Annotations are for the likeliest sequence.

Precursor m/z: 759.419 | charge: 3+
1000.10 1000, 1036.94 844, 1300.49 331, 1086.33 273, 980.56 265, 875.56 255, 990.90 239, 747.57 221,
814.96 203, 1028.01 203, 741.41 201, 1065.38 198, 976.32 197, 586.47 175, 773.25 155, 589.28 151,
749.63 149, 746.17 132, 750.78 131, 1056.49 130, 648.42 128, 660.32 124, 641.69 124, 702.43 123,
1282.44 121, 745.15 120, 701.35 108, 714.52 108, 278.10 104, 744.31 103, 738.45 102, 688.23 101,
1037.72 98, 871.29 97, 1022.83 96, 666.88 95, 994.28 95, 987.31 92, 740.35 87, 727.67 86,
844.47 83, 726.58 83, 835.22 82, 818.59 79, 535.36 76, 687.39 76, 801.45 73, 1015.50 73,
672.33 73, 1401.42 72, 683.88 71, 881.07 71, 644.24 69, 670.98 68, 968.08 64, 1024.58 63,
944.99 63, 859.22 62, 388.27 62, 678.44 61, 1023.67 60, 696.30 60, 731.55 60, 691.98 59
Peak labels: 388.27 y(4), 535.36 y(5) +M[Oxidation], 648.42 y(6) +I, 747.57 y(7) +V, 818.59 y(8) +A, 875.56 y(9) +G, 738.45 y(15)++, 844.47 y(17)++ +VI, 1000.10 y(20)++ +PDV, 278.10 b(2) +YN, 589.28 b(5) +PDV, 688.23 b(6) +V, 801.45 b(7) +I, 1015.50 b(9) +DV, 1300.49 b(12) +ATL, 701.35 b(13)++ +T, 814.96 b(16)++ +GAV, 944.99 b(18)++ +IM[Oxidation], 980.56 b(19)++ +A, 1036.94 b(20)++ +L, 660.32 a(6)
What it could be:
1. YNPDVVIDVATLTGAVIM[Oxidation]ALGK | 90%
Formula: C102H170N24O32S
Share of listed intensity explained: 48%
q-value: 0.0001
Precursor neutral mass: 2275.235 Da

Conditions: Organisms in this study: Bathymodiolus thermophilus and Bathymodiolus azoricus. The protease here was trypsin. The fragment scans are low resolution (about ±0.5 m/z).